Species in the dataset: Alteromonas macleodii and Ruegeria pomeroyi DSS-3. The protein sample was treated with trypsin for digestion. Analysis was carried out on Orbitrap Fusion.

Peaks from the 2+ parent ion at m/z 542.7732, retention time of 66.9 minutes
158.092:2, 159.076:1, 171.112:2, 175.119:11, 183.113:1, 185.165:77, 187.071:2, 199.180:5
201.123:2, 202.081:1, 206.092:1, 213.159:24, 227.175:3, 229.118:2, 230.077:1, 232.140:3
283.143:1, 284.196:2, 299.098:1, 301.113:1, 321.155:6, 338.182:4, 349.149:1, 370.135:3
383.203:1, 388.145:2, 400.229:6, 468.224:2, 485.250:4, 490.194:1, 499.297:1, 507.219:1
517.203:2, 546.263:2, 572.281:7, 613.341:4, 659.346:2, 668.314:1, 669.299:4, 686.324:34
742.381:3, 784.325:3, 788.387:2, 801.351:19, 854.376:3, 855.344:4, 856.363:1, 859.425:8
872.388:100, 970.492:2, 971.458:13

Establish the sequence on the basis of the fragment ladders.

The precursor, m/z 542.7732 with charge state 2+, has neutral mass 1083.532 Da.

y ladder as read from the C-terminus, with water plus a proton (19.018) as the base:
y1 175.119: +156.101 = R
y2 338.182: +163.063 = Y
y3 485.250: +147.068 = F
y4 572.281: +87.031 = S
y5 686.324: +114.043 = N
y6 801.351: +115.027 = D
y7 872.388: +71.037 = A
y8 971.458: +99.070 = V
Delta (MH+ - last y): 113.08 = L/I

Beginning at a proton (1.007), read the b ions from the N-terminus:
b2 213.159: +212.152 = a gap that may be L/I + V (this step gives no order)
b3 284.196: +71.037 = A

Assigned peptide LVADNSFYR, theoretical mass 1083.535 Da. These steps cannot tell L from I.

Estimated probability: 0.99
Matched peaks: 158.092 -> y1-NH3 | 159.076 -> internal-AD-CO | 171.112 -> internal-VA | 175.119 -> y1 | 185.165 -> a2 | 187.071 -> internal-AD | 202.081 -> internal-NS | 213.159 -> b2 | 230.077 -> internal-DN | 284.196 -> b3 | 301.113 -> internal-ADN | 321.155 -> y2-NH3 | 338.182 -> y2 | 349.149 -> internal-NSF | 388.145 -> internal-ADNS | 468.224 -> y3-NH3 | 485.250 -> y3 | 572.281 -> y4 | 668.314 -> y5-H2O | 669.299 -> y5-NH3 | 686.324 -> y5 | 784.325 -> y6-NH3 | 801.351 -> y6 | 854.376 -> y7-H2O | 872.388 -> y7 | 971.458 -> y8